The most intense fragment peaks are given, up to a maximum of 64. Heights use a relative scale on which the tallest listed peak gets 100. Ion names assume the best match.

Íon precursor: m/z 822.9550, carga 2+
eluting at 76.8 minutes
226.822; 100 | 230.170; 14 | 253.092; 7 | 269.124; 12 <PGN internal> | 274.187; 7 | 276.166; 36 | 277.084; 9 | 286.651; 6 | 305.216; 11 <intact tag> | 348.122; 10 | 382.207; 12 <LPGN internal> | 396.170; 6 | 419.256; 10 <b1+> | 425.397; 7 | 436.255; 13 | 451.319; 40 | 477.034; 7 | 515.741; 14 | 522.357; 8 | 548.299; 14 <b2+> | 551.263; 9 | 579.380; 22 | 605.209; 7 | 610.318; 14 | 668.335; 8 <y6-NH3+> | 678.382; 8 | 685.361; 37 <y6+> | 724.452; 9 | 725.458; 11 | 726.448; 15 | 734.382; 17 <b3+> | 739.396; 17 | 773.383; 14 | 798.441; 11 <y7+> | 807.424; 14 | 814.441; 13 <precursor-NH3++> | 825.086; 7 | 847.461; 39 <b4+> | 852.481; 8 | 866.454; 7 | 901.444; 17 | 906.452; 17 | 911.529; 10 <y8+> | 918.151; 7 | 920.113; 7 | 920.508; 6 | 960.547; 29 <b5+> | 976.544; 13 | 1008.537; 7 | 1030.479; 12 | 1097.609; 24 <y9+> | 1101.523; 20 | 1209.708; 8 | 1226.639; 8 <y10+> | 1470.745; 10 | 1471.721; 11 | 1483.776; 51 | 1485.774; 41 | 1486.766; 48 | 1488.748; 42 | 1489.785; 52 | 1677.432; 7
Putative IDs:
#1 (+304.21)-NEWILPGNLER, probability 0.99
Modified residues: a TMTpro tag on the N-terminus
Molecular formula: C68[13C]7H118N18[15N]2O21
Explained intensity: 24%
Bonds covered: 5 of 10
Protein match: L-sorbosone dehydrogenase (Bd0814, Q6MPN4)
Position in protein: 564-574
Measured neutral mass: 1643.895 Da

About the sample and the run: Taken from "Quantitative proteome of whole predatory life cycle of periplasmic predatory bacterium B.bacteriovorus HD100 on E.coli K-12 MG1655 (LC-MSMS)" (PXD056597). Source species: Bdellovibrio bacteriovorus HD100. The digestion used trypsin. The peptides were measured on Orbitrap Fusion Lumos.